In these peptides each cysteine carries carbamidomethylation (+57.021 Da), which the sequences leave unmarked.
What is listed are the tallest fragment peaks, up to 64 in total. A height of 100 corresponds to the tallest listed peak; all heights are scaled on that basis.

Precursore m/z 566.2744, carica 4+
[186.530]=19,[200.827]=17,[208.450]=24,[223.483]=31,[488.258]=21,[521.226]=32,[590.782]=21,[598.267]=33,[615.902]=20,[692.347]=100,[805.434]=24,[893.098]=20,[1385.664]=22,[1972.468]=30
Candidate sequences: {"HVHEFEDFATLMLGFANQR": "tentative"}
Assigned peaks:
[186.530]=19 n/a,[200.827]=17 n/a,[208.450]=24 n/a,[223.483]=31 n/a,[488.258]=21 y4,[521.226]=32 b8^2,[590.782]=21 n/a,[598.267]=33 b10-H2O^2,[615.902]=20 n/a,[692.347]=100 y6,[805.434]=24 y7,[893.098]=20 n/a,[1385.664]=22 n/a,[1972.468]=30 n/a

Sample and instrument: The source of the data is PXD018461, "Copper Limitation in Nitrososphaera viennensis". The specimen is from Nitrososphaera viennensis EN76. Sample details: strain: EN76; material: cells; treatment: copper limitation (TETA chelator); time: 13 days; extract: TRIzol protein extract. Cleavage enzyme: trypsin. What were the spectra measured on? Q Exactive Plus. Where isotope peaks gave a fragment's charge, it was converted to its singly charged m/z.